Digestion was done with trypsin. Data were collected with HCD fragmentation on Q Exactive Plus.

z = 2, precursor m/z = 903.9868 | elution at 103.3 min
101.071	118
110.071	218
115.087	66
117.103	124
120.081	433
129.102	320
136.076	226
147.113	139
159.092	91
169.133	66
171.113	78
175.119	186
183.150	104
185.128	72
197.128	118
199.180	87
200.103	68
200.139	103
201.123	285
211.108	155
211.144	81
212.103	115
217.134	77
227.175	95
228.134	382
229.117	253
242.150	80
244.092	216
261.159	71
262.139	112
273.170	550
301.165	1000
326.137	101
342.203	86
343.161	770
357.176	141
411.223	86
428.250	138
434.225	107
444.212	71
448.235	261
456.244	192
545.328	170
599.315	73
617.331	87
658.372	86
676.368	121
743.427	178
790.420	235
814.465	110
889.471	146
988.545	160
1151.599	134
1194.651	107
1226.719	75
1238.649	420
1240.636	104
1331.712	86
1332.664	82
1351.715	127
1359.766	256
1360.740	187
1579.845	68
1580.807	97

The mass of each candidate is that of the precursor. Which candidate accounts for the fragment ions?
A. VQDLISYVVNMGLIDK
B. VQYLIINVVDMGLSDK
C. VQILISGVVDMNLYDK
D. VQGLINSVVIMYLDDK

Which one? A, VQDLISYVVNMGLIDK.

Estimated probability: 99%
Fragment matches: 147.113 y1, 262.139 y2, 545.328 y5, 676.368 y6, 790.420 y7, 889.471 y8, 988.545 y9, 1151.599 y10, 1238.649 y11, 1351.715 y12, 1579.845 y14, 228.134 b2, 343.161 b3, 456.244 b4, 129.102 y1-H2O, 211.108 b2-NH3, 326.137 b3-NH3, 200.139 a2, 428.250 a4, 342.203 internal DLI, 357.176 internal QDL, 101.071 imm(Q), 136.076 imm(Y)